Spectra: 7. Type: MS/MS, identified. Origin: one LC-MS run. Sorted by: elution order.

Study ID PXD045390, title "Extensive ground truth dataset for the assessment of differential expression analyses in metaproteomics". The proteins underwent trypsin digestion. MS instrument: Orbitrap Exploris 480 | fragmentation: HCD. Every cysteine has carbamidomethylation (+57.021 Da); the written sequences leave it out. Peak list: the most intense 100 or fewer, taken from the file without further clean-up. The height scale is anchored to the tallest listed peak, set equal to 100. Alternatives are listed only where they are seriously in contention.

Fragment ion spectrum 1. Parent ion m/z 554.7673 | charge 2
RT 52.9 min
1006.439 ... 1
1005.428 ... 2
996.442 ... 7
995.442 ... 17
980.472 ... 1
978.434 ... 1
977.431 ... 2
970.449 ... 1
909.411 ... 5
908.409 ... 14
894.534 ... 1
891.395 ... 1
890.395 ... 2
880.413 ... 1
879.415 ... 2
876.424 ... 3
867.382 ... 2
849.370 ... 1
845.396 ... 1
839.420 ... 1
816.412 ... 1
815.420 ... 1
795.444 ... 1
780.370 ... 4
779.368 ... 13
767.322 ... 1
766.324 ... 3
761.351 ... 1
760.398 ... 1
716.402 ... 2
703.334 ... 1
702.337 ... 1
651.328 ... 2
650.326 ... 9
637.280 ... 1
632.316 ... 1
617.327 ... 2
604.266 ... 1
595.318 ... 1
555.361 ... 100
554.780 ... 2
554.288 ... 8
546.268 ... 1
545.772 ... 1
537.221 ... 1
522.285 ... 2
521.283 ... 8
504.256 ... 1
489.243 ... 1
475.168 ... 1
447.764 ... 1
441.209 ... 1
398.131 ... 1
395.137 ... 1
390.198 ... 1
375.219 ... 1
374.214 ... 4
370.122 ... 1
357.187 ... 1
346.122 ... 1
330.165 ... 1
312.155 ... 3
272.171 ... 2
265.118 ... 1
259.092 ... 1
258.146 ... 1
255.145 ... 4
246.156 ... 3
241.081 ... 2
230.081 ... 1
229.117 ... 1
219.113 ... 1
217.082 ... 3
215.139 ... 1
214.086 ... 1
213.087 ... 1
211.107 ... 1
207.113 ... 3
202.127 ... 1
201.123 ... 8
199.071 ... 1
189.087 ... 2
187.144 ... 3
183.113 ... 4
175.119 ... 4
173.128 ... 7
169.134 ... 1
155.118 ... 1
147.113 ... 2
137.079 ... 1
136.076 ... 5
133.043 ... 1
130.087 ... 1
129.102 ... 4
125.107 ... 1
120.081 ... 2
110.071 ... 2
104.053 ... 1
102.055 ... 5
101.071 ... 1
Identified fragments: y1+ 175.12, y2+ 246.16, y3+ 374.21, y4+ 521.28, y5+ 650.33, y6+ 779.37, y7+ 908.41, y8+ 995.44, b2+ 201.12, b3+ 330.17, y3-NH3+ 357.19, y4-NH3+ 504.26, y5-H2O+ 632.32, y6-H2O+ 761.35, y7-H2O+ 890.40, y8-H2O+ 977.43, b2-H2O+ 183.11, b3-H2O+ 312.16, a2+ 173.13, internal-SE-CO 189.09, internal-SE-H2O 199.07, internal-SE 217.08, internal-EE-H2O 241.08, internal-EE 259.09, internal-SEE 346.12, internal-SEEE 475.17, Imm-Q 101.07, Imm-E 102.06, Imm-F 120.08, b2+ iso1 202.13, y3+ iso1 375.22, y4+ iso1 522.29, y5+ iso1 651.33, y6+ iso1 780.37, y7-H2O+ iso1 891.40, y7+ iso1 909.41, y8-H2O+ iso1 978.43, y8+ iso1 996.44
Match: LSEEEFQAR (confidence 0.99)
Error: +0.4 ppm; Explained intensity: 44%; Bond coverage: 8 of 8; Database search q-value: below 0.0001; Order not shown by the fragments: none
Further peaks fit a co-eluting peptide: AYCVNLNEK [z=2] - y1+ 147.11, y3+ 390.20, b3+ 395.14, y5+ 617.33, y7+ 876.42

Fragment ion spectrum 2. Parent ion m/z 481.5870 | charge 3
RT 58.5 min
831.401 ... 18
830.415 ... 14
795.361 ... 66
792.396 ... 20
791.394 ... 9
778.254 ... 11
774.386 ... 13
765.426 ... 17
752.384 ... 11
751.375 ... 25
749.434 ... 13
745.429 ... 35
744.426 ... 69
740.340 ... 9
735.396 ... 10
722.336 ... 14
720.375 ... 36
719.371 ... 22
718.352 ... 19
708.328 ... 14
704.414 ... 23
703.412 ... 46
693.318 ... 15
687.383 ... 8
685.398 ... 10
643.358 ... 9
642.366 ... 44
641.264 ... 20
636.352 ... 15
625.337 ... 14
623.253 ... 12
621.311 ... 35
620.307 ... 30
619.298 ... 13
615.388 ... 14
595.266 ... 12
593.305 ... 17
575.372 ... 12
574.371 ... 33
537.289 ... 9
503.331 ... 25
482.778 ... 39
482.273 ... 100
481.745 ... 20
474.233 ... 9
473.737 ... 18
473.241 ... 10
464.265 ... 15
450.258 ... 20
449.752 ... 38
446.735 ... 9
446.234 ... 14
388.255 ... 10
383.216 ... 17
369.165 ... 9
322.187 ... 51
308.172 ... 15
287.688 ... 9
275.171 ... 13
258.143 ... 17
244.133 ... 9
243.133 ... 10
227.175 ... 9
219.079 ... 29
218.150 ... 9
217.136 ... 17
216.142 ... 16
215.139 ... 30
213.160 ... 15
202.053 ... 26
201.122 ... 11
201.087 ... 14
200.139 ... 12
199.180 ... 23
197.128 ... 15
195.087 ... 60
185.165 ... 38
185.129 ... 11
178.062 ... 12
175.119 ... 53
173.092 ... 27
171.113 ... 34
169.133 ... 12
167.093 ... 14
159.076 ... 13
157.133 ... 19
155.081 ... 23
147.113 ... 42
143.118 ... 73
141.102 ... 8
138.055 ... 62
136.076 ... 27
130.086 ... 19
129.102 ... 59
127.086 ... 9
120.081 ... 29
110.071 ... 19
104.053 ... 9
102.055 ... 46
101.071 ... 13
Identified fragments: y1+ 175.12, y4+ 503.33, y5+ 574.37, y5++ 287.69, y6+ 703.41, b2+ 195.09, b3+ 308.17, b6+ 641.26, b7+ 740.34, y3-NH3++ 200.14, y6-H2O+ 685.40, b7-H2O+ 722.34, a2+ 167.09, Imm-E 102.06, Imm-M 104.05, Imm-H 110.07, y5+ iso1 575.37, y6+ iso1 704.41
Match: GHIMDSVEASLKR (confidence 0.99)
Error: +3.1 ppm; Explained intensity: 19%; Bond coverage: 7 of 12; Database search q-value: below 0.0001; Order not shown by the fragments: G1-H2, M4-S6, S10-K12

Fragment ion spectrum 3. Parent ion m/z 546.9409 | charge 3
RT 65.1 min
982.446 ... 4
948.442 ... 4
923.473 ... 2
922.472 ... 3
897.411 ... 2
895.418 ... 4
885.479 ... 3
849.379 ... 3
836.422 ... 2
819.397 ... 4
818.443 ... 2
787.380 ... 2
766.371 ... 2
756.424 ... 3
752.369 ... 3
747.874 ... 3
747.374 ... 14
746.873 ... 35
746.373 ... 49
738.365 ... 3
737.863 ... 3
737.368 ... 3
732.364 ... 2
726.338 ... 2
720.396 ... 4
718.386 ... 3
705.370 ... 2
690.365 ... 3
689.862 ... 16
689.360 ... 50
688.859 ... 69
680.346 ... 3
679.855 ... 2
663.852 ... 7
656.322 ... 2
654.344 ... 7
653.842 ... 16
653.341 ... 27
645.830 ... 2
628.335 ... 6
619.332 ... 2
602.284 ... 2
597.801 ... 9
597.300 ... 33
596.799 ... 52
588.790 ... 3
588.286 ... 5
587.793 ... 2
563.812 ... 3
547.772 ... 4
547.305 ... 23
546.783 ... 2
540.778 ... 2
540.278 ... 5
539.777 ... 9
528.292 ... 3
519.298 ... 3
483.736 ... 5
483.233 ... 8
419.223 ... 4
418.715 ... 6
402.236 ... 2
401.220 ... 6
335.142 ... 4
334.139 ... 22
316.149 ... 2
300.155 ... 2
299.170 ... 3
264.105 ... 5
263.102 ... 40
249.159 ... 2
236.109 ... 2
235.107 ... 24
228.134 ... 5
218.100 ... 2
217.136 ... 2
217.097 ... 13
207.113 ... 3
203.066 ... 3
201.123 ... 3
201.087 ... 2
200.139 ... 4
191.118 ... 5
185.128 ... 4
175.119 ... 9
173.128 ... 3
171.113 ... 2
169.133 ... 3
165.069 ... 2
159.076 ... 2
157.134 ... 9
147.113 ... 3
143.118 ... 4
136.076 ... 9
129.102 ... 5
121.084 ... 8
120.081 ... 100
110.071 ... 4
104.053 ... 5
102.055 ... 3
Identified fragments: y1+ 175.12, y4+ 519.30, y7+ 836.42, y7++ 418.72, y8++ 483.23, y9++ 539.78, y10++ 596.80, y11++ 653.34, y12++ 688.86, y13++ 746.37, b2+ 263.10, b3+ 334.14, y6-NH3+ 732.36, y7-NH3+ 819.40, y8-NH3+ 948.44, y10-H2O++ 587.79, y10-NH3++ 588.29, y12-H2O++ 679.86, y12-NH3++ 680.35, y13-H2O++ 737.37, a2+ 235.11, internal-AI-CO 157.13, internal-AI 185.13, internal-IN-CO 200.14, internal-IN 228.13, internal-AIN 299.17, internal-DAI 300.16, Imm-E 102.06, Imm-F 120.08, Imm-F iso1 121.08, a2+ iso1 236.11, b2+ iso1 264.11, b3+ iso1 335.14, y8++ iso1 483.74, y9++ iso1 540.28, y9++ iso2 540.78, y10-NH3++ iso1 588.79, y10++ iso1 597.30, y10++ iso2 597.80, y11++ iso1 653.84, y11++ iso2 654.34, y12++ iso1 689.36, y12++ iso2 689.86, y12++ iso3 690.37, y13-H2O++ iso1 737.86, y13-H2O++ iso2 738.37, y13++ iso1 746.87, y13++ iso2 747.37, y13++ iso3 747.87
Match: FDAINLESTETSRR (confidence 0.99)
Error: -0.0 ppm; Explained intensity: 79%; Bond coverage: 9 of 13; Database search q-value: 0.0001; Order not shown by the fragments: S8-E10, T11-R13

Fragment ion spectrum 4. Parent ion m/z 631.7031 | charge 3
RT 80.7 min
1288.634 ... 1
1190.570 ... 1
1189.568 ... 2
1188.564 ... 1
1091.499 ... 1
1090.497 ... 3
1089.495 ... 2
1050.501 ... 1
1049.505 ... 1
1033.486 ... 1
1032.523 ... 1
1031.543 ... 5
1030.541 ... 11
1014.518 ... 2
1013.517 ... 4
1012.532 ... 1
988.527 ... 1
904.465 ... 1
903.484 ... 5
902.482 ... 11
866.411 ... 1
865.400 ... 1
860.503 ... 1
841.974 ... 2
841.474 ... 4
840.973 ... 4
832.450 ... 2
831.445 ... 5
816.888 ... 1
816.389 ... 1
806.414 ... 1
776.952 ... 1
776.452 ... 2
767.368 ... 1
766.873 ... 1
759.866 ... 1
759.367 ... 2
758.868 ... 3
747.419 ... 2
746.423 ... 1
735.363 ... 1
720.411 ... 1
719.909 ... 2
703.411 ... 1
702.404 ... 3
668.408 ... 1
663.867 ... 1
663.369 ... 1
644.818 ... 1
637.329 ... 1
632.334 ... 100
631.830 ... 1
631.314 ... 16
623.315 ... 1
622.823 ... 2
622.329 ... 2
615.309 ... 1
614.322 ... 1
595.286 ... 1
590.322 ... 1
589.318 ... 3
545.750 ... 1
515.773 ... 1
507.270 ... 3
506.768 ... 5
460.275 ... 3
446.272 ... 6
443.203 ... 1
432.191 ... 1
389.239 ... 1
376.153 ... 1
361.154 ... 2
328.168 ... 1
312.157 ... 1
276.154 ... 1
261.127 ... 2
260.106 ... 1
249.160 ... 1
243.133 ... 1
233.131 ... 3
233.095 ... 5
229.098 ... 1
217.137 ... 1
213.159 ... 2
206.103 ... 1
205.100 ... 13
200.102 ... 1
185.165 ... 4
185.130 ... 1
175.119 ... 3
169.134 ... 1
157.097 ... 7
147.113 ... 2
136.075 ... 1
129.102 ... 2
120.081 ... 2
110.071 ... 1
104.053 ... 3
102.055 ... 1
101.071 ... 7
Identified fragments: y1+ 175.12, y11++ 663.37, y12++ 719.91, y13++ 776.45, y14++ 840.97, b2+ 213.16, a2+ 185.17, Imm-Q 101.07, Imm-E 102.06, y11++ iso1 663.87, y12++ iso1 720.41, y13++ iso1 776.95, y14++ iso1 841.47, y14++ iso2 841.97
Match: VLELLNQVGIREPEKR (confidence 0.90)
Error: +1.6 ppm; Explained intensity: 11%; Bond coverage: 5 of 15; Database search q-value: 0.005; Order not shown by the fragments: V1-L2, N6-K15
Further peaks fit a co-eluting peptide: TMQAELEALEK [z=2] - y1+ 147.11, b2+ 233.10, y2+ 276.15, b3+ 361.15, y3+ 389.24, b4+ 432.19, y4+ 460.28, y5+ 589.32, y6+ 702.40, y7+ 831.45, y8+ 902.48, y9+ 1030.54

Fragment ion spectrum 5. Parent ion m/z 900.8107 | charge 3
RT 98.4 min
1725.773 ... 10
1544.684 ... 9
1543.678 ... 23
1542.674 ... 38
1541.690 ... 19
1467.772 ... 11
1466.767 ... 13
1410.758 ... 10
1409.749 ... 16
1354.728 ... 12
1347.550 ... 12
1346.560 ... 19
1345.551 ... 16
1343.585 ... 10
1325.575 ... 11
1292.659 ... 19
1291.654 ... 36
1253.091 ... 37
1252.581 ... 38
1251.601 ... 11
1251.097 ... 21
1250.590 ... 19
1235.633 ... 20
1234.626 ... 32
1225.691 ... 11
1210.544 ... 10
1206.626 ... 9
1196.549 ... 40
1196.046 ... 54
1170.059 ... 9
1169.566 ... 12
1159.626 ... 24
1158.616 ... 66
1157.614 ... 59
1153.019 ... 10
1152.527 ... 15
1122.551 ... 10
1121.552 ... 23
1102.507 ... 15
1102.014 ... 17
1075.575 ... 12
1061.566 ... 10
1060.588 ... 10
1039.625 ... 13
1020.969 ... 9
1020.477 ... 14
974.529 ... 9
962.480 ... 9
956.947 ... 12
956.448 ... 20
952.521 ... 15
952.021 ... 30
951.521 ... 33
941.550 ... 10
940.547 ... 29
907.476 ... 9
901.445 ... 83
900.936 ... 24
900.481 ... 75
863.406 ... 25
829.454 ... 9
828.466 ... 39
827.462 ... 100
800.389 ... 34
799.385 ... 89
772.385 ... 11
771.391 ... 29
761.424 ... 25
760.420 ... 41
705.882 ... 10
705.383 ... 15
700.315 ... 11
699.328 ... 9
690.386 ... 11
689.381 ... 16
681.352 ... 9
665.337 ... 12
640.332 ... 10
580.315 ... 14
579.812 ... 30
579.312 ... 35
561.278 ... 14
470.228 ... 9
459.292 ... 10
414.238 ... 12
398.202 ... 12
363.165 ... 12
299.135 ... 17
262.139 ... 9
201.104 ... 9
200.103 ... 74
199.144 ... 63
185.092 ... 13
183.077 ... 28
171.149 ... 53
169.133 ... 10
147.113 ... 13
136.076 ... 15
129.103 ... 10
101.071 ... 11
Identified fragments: y1+ 147.11, y2+ 262.14, y7+ 827.46, y7++ 414.24, y8+ 940.55, y9+ 1039.63, y11+ 1225.69, y13+ 1409.75, y13++ 705.38, y14+ 1466.77, y19++ 951.52, b5+ 700.32, b6+ 799.39, b10+ 1121.55, b10++ 561.28, b11+ 1234.63, b12+ 1291.65, y1-H2O+ 129.10, a6+ 771.39, internal-GPSG 299.14, internal-PSGEV 470.23, internal-PQNIID 681.35, Imm-Q 101.07, y13++ iso1 705.88, b6+ iso1 800.39, y7+ iso1 828.47, y8+ iso1 941.55, y19++ iso1 952.02, y19++ iso2 952.52, b10+ iso1 1122.55, b11+ iso1 1235.63, b12+ iso1 1292.66, y13+ iso1 1410.76, y14+ iso1 1467.77
Match: WRNENVPPGALGPSGEVIPQNIIDK (confidence 0.99)
Error: +2.6 ppm; Explained intensity: 34%; Bond coverage: 11 of 24; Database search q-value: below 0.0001; Order not shown by the fragments: W1-N5, P7-A10, P13-S14, G15-E16, P19-I23
Further peaks fit a co-eluting peptide: AQYTMTFDHYSPVPSNVATEIQAK [z=3] - b2+ 200.10, b3+ 363.17, y4+ 459.29, y6+ 689.38, y7+ 760.42, y11+ 1157.61, b11+ 1345.55

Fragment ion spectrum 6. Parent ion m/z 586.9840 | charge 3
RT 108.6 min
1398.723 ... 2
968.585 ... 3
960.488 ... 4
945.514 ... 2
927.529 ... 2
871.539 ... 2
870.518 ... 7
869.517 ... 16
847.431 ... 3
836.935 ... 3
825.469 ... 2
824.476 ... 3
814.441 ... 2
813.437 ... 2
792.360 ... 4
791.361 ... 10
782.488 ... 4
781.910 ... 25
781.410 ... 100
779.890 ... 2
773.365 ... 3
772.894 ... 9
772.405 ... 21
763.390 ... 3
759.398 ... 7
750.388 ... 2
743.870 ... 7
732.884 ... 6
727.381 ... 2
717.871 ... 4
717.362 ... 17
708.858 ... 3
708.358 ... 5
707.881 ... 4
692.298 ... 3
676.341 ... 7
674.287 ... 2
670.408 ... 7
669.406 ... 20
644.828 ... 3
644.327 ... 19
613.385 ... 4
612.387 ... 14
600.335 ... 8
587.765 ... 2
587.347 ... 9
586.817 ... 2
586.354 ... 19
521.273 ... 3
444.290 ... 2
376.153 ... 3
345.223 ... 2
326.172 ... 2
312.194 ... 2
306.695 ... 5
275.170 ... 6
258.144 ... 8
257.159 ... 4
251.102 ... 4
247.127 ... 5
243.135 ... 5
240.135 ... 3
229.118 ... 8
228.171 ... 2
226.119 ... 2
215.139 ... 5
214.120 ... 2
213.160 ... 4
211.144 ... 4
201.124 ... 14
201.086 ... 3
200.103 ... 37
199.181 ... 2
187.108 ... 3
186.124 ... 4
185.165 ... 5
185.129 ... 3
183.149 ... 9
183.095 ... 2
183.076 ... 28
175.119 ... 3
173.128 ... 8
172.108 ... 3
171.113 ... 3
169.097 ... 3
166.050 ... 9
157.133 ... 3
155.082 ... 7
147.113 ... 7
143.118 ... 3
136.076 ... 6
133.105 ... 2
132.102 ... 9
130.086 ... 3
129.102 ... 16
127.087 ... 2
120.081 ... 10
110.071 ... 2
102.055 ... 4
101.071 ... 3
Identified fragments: y1+ 175.12, y3+ 345.22, y4+ 444.29, y6+ 612.39, y6++ 306.70, y7+ 669.41, y8+ 782.49, y9+ 869.52, y10+ 968.59, b2+ 229.12, b3+ 376.15, b6+ 692.30, b7+ 791.36, b6-H2O+ 674.29, a2+ 201.12, y6+ iso1 613.39, y7+ iso1 670.41, b7+ iso1 792.36, y9+ iso1 870.52
Match: DIM(ox)TTNVVSIGPAVGIR (confidence 0.99)
Error: -2.5 ppm; Explained intensity: 19%; Bond coverage: 11 of 16; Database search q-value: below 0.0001; Taxon: Rhizobium johnstonii; Order not shown by the fragments: D1-I2, T4-N6, P12-A13, G15-I16

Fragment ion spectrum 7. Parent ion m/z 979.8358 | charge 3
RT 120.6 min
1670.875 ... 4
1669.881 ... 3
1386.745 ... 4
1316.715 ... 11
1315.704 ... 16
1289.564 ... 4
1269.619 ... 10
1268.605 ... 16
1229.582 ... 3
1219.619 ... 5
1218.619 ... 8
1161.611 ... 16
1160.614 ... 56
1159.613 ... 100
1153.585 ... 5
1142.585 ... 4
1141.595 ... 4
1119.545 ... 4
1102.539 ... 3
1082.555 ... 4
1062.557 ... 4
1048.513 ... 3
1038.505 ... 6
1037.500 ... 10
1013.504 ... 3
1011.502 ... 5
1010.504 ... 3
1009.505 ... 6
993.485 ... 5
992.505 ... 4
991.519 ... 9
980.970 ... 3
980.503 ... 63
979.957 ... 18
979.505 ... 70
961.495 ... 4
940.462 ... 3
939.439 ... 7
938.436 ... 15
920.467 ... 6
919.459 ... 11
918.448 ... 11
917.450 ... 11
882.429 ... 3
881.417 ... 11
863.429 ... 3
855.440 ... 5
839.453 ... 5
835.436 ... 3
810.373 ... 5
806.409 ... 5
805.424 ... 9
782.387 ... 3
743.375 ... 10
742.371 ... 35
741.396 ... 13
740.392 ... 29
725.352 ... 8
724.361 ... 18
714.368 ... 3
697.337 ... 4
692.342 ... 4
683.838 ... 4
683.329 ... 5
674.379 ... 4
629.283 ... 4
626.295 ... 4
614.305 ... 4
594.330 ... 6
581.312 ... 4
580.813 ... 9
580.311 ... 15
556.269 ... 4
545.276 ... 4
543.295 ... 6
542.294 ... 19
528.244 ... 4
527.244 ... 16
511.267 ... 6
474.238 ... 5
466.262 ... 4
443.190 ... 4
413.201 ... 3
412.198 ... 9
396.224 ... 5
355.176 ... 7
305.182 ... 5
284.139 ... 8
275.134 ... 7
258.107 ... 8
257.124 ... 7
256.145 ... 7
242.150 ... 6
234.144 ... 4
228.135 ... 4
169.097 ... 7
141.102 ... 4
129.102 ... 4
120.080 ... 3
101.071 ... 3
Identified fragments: y2+ 234.14, y3+ 305.18, y6+ 674.38, y7+ 805.42, y9+ 991.52, y10+ 1062.56, y11+ 1159.61, y11++ 580.31, y13+ 1315.70, y14+ 1386.75, y16+ 1669.88, y16++ 835.44, b2+ 242.15, b5+ 556.27, b7+ 742.37, b9+ 940.46, b10+ 1011.50, b11+ 1082.56, b12+ 1153.59, b13+ 1268.61, y1-H2O+ 129.10, y11-H2O+ 1141.60, y18-H2O++ 919.46, b7-H2O+ 724.36, b7-NH3+ 725.35, b10-H2O+ 993.49, internal-PA-CO 141.10, internal-PA 169.10, internal-AGV 228.14, internal-PW-CO 256.15, internal-QQ 257.12, internal-QE 258.11, internal-PW 284.14, internal-PWA 355.18, internal-PWAG 412.20, internal-ESVP 413.20, internal-QGQE 443.19, internal-PWAGV 511.27, internal-PTAAAD 527.24, Imm-Q 101.07, internal-PTAAAD iso1 528.24, y11++ iso1 580.81, y11++ iso2 581.31, b7+ iso1 743.38, y11+ iso1 1160.61, y11+ iso2 1161.61, b13+ iso1 1269.62, y13+ iso1 1316.72, y16+ iso1 1670.88
Match: IQGQESVPTAAADPWAGVPASVMQQIASK (confidence 0.99)
Error: +5.2 ppm; Explained intensity: 54%; Bond coverage: 17 of 28; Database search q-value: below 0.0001; Order not shown by the fragments: I1-Q2, G3-E5, S6-V7, P8-T9, P14-W15, G17-V18, S21-V22, Q24-I26, S28-K29